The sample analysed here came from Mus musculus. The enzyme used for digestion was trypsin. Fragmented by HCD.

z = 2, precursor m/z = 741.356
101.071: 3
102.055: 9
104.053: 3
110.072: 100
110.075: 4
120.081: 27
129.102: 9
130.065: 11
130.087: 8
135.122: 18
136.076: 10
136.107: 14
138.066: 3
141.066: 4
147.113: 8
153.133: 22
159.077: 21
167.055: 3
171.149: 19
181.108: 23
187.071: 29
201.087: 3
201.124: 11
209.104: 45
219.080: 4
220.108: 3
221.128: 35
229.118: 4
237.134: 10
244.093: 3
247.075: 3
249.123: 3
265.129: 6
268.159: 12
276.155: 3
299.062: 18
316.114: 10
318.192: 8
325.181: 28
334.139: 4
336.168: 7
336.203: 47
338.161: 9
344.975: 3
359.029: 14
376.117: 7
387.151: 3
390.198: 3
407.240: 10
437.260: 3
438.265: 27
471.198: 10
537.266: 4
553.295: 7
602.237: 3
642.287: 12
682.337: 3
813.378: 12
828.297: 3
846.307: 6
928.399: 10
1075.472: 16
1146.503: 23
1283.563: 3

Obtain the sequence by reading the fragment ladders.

The uncharged mass of the precursor at m/z 741.356 (2+) is 1480.697 Da.

With water plus a proton (19.018) as the starting point, the y ladder from the C-terminus reads:
y1 153.133: +134.115 = K(+6.02)
y2 268.159: +115.026 = D
y3 325.181: +57.022 = G
y4 438.265: +113.084 = L/I
y5 553.295: +115.030 = D
y6 682.337: +129.042 = E
y7 813.378: +131.041 = M
y8 928.399: +115.021 = D
y9 1075.472: +147.073 = F
y10 1146.503: +71.031 = A
y11 1283.563: +137.060 = H
From the end of the y ladder to the whole peptide (MH+): 198.14 = possibly V + V

In the b series, reading runs from the N-terminus and begins at a proton (1.007):
b 336.203: +335.196 = residues not identified by this step
b 407.240: +71.037 = A

Reading, N- to C-terminus: <198.14>HAFDMEDLGDK[Label:13C(6)] (unresolved stretches are given as masses). Read L as L or I.

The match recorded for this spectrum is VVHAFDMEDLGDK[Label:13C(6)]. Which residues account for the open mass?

198.14: VV, 198.137 by calculation
Whole peptide: calculated 1480.696 Da, measured 1480.697.

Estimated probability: 0.99
Peaks accounted for:
102.055 → imm E
104.053 → imm M
110.072 → imm H
120.081 → imm F
135.122 → y1-H2O
136.107 → y1-NH3
153.133 → y1
171.149 → a2
181.108 → int HA-CO
201.124 → int DL-CO
209.104 → int HA
219.080 → int DM-CO
229.118 → int DL
237.134 → int VH
247.075 → int DM
268.159 → y2
318.192 → b3-H2O
325.181 → y3
334.139 → int AFD
336.203 → b3
376.117 → int DME
407.240 → b4
438.265 → y4
471.198 → int HAFD
553.295 → y5
642.287 → y11++
682.337 → y6
813.378 → y7
928.399 → y8
1075.472 → y9
1146.503 → y10
1283.563 → y11